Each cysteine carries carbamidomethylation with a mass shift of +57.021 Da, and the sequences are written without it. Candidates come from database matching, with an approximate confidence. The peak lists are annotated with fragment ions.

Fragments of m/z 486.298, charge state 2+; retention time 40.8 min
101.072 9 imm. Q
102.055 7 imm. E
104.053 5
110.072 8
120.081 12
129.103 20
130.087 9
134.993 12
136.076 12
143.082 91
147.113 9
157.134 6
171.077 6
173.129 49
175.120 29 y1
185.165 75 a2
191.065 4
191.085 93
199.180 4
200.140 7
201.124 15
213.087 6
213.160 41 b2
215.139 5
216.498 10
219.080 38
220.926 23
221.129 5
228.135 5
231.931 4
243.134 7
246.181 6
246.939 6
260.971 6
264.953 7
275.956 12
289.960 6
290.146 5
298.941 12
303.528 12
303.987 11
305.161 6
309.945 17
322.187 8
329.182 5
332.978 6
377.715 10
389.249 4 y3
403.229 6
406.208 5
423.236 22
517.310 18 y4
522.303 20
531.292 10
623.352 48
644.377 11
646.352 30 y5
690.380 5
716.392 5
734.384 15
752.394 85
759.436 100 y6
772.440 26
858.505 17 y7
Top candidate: IVIEQTIR - 99%
Mods: none
Chemical formula: C43H78N12O13
Calculated monoisotopic mass: 970.5811 Da
Intensity explained: 28%
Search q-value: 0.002

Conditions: Sample: Cohnella sp. Recorded for this sample: strain: 56 VKM B-36720; genome: JAZDQE000000000; material: culture supernatant (secretome); extract: in-gel tryptic digest. Digestion of the proteins employed trypsin. Acquisition details: instrument Q Exactive HF, fragmentation HCD.